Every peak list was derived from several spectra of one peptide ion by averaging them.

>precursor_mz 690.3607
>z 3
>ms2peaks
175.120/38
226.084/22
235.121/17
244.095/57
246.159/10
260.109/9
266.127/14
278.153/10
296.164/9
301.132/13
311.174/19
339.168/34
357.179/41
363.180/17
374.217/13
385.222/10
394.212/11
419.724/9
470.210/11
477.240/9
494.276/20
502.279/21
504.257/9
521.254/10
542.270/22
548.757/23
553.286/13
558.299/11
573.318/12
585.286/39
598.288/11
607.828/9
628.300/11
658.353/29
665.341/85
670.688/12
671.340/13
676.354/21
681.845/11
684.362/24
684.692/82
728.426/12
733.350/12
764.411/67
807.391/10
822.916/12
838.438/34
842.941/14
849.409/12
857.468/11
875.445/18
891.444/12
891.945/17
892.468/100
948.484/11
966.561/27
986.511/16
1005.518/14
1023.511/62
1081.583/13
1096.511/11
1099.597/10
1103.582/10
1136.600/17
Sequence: RLDREHYIEEFVGHLR, probability 99%
Modifications: none | Elemental formula: C92H141N29O26 | Calculated monoisotopic mass: 2068.0603 Da | Intensity explained: 22% | Cleavages seen: 8 of 15 | Protein: GTP pyrophosphokinase (relA, P0AG20)
Fragment assignments:
175.120: y1
385.222: b3
477.240: b7-NH3^2+
671.340: b10^2+
684.362: parent-H2O^3+
684.692: parent-NH3^3+
728.426: y6
822.916: b13^2+
842.941: y13^2+
857.468: y7
891.444: b14^2+
891.945: y14-NH3^2+
948.484: y15-NH3^2+
986.511: y8
1081.583: y9-H2O
1099.597: y9

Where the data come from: Species: Escherichia coli. Fragmentation | HCD.